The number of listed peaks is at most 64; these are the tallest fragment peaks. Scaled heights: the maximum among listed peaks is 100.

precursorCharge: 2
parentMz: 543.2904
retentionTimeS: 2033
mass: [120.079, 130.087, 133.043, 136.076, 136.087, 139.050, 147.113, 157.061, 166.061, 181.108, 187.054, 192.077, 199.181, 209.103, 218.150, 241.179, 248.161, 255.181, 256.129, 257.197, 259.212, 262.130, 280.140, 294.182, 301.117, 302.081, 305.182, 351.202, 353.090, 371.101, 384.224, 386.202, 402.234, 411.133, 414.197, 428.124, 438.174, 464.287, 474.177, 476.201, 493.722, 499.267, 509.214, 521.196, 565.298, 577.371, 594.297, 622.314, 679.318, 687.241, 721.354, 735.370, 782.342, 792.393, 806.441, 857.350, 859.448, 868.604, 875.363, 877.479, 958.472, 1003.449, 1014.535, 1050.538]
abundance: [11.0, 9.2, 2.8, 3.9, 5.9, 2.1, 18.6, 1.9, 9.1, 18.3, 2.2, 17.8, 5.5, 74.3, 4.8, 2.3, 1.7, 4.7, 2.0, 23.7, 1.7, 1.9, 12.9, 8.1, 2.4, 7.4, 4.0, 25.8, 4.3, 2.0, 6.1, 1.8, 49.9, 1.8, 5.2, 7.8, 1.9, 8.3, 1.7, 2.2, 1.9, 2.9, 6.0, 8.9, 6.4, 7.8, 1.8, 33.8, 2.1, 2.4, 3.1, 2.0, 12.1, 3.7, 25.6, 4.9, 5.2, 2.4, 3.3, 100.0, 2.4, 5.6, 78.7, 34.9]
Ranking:
- AHANDLIGFK, secure
Modifications: none
Chemical formula: C49H76N14O14
Calculated monoisotopic mass: 1084.5665 Da
Precursor error: -0.3 ppm
Explained intensity: 57%
Backbone bonds with an ion: 8 of 9
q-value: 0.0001
Protein match: Merozoite surface protein P12 (PF12, C6KSX0)
Residues: 215-224
Neutral mass: 1084.566 Da
Residues whose order the peaks leave open: N4-D5
Interpreted peaks:
147.113  y1 +K
294.182  y2 +F
351.202  y3 +G
464.287  y4 +I
577.371  y5 +L
806.441  y7 +ND
877.479  y8 +A
1014.535  y9 +H
209.103  b2 +AH
280.140  b3 +A
509.214  b5 +ND
792.393  b8 +LIG
130.087  y1-NH3
262.130  b3-H2O
181.108  a2
301.117  internal AND
414.197  internal ANDL
438.174  internal HAND
120.079  imm F

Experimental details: The sample material stems from Plasmodium falciparum 3D7. Sample conditions: strain: 3D7; material: schizont-stage parasites (saponin-lysed infected erythrocytes); treatment: vehicle (DMSO); time: 11 hours labelling, 34 to 45 hours post-invasion; medium: RPMI 1640 with Albumax II; extract: YnMyr-labelled proteins, neutravidin enriched. Digestion of the proteins employed trypsin. The experiment used Q Exactive as its mass spectrometer.